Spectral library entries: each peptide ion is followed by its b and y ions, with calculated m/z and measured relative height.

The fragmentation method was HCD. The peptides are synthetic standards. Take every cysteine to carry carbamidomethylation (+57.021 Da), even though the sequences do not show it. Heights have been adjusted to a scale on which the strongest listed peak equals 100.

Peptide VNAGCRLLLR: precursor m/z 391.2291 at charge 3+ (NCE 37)
175.119 100 y1
214.119 13 b2
288.203 24 y2
335.740 4 y5^2+
401.287 29 y3
415.755 8 y6^2+
444.266 20 y7^2+
479.784 45 y8^2+
514.371 40 y4
536.806 64 y9^2+

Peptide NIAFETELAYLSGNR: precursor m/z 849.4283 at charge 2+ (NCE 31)
175.119 29 y1
228.134 100 b2
299.171 70 b3
346.183 14 y3
433.215 31 y4
446.240 6 b4
546.299 33 y5
575.282 7 b5
709.363 55 y6
780.400 71 y7
805.373 7 b7
893.484 60 y8
1022.527 28 y9
1123.574 68 y10
1252.617 68 y11
1399.685 69 y12
1470.722 75 y13

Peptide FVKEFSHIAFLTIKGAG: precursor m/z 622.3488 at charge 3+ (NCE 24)
147.076 2 y2
204.098 8 y3
247.144 30 b2
332.193 24 y4
438.224 100 b7^2+
445.277 15 y5
494.766 97 b8^2+
495.803 7 y10^2+
504.282 5 b4
530.285 97 b9^2+
546.325 50 y6
564.332 7 y11^2+
603.819 49 b10^2+
607.848 5 y12^2+
659.409 44 y7
660.361 48 b11^2+
681.382 11 y13^2+
710.885 28 b12^2+
738.382 8 b6
745.904 28 y14^2+
767.427 13 b13^2+
806.477 54 y8
809.951 79 y15^2+
831.474 11 b14^2+
859.485 7 y16^2+
859.985 7 b15^2+
875.441 24 b7
877.514 72 y9
990.598 12 y10

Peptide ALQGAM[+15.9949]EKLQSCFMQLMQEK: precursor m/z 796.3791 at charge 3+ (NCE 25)
147.113 10 y1
185.128 27 b2
276.155 6 y2
313.187 27 b3
370.208 6 b4
404.214 10 y3
441.246 8 b5
535.254 16 y4
648.339 14 y5
740.850 10 b13^2+
776.397 13 y6
806.370 6 b14^2+
845.419 3 b8
907.438 12 y7
926.941 6 b16^2+
973.946 23 y15^2+
992.462 4 b17^2+
1009.464 14 y16^2+
1037.975 100 y17^2+
1054.506 13 y8
1102.004 32 y18^2+
1121.012 3 b19^2+
1214.537 3 y9
1301.569 8 y10

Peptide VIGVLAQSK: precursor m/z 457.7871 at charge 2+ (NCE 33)
147.113 12 y1
213.160 22 b2
234.145 11 y2
270.181 32 b3
362.203 13 y3
433.241 25 y4
546.325 31 y5
645.393 8 y6
702.414 100 y7
815.499 9 y8

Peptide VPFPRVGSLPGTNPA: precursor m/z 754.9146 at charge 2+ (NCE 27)
187.108 100 y2
197.128 8 b2
301.151 14 y3
344.197 6 b3
556.273 52 y6
583.320 6 y12^2+
604.843 5 b12^2+
661.864 37 b13^2+
696.419 3 b6
705.380 13 y14^2+
710.391 6 b14^2+
840.473 3 b8
953.557 49 b9
1107.631 4 b11
1165.632 13 y12
1208.679 15 b12
1312.701 7 y13
1322.722 64 b13